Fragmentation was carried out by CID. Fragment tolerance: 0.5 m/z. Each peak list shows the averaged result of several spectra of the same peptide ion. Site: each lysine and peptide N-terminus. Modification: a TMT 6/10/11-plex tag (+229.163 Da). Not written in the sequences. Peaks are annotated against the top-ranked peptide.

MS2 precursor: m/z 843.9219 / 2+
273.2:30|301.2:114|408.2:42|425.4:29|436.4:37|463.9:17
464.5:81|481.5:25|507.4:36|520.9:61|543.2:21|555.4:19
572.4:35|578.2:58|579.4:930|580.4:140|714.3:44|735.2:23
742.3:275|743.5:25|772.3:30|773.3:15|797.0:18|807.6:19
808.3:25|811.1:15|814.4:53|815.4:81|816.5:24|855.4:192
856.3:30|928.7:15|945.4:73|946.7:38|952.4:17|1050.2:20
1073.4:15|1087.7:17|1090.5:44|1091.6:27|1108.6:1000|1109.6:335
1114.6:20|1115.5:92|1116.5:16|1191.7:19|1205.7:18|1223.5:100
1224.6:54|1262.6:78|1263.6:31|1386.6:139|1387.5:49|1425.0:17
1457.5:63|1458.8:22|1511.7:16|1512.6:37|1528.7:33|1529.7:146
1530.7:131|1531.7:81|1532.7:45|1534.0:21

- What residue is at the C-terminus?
  That is arginine (R).

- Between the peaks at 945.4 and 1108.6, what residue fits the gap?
  For a gap of 163.2, the match is tyrosine (Y), with residue mass 163.1.

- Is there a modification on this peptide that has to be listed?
  No.

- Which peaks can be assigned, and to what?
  [(1108.6, "y8"), (579.4, "b3"), (1109.6, "y8 13C"), (742.3, "b4"), (855.4, "b5"), (580.4, "b3 13C"), (1386.6, "y10"), (301.2, "b1"), (1223.5, "y9"), (1115.5, "b7"), (464.5, "y7-18^2+"), (815.4, "y6-17"), (1262.6, "b8"), (945.4, "y7"), (1224.6, "y9 13C"), (814.4, "y6-18"), (1387.5, "y10 13C"), (1090.5, "y8-18"), (714.3, "a4"), (1512.6, "b10"), (572.4, "y4"), (1263.6, "b8 13C"), (856.3, "b5 13C"), (273.2, "a1"), (743.5, "b4 13C"), (816.5, "y6-17 13C"), (735.2, "y5"), (1116.5, "b7 13C")]

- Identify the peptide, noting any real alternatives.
    AYDYLPYFYSR | 0.99

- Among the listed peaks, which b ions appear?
  b1, b3, b4, b5, b7, b8 and b10.

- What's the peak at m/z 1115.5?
  m/z 1115.5 is labelled b7, which refers to the first 7 residues (AYDYLPY), charge 1+.

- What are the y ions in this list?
  y4, y5, y7, y8, y9 and y10.